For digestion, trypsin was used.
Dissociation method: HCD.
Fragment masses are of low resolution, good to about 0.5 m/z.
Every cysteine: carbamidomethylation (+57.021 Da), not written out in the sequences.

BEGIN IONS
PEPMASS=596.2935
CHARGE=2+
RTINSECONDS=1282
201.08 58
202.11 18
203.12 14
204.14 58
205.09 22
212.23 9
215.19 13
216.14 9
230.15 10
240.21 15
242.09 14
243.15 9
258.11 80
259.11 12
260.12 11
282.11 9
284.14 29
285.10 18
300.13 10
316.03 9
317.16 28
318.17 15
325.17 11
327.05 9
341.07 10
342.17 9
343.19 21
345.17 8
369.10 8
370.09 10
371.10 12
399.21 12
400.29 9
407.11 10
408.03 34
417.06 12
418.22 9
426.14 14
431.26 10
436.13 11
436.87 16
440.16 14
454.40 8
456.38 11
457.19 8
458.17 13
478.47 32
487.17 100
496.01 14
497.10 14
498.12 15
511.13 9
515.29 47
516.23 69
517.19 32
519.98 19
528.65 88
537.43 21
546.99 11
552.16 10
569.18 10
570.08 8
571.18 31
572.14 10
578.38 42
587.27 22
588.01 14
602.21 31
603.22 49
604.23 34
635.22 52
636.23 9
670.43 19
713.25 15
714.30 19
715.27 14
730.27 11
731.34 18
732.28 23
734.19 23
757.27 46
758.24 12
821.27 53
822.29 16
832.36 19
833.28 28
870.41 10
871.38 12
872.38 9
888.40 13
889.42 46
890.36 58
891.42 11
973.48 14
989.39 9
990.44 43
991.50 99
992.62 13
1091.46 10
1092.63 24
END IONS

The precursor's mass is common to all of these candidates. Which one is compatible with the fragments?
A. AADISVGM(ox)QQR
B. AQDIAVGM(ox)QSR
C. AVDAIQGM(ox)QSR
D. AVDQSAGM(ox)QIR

A, which is AADISVGM(ox)QQR.

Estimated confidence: 99%
Assignments: 431.26 (y(3)); 578.38 (y(4)); 635.22 (y(5)); 734.19 (y(6)); 821.27 (y(7)); 258.11 (b(3)); 371.10 (b(4)); 458.17 (b(5)); 889.42 (b(9)); 240.21 (b(3)-H2O); 440.16 (b(5)-H2O); 871.38 (b(9)-H2O); 230.15 (a(3)); 343.19 (a(4)); 587.27 (precursor-H2O(2+)); 636.23 (y(5) isotope); 822.29 (y(7) isotope)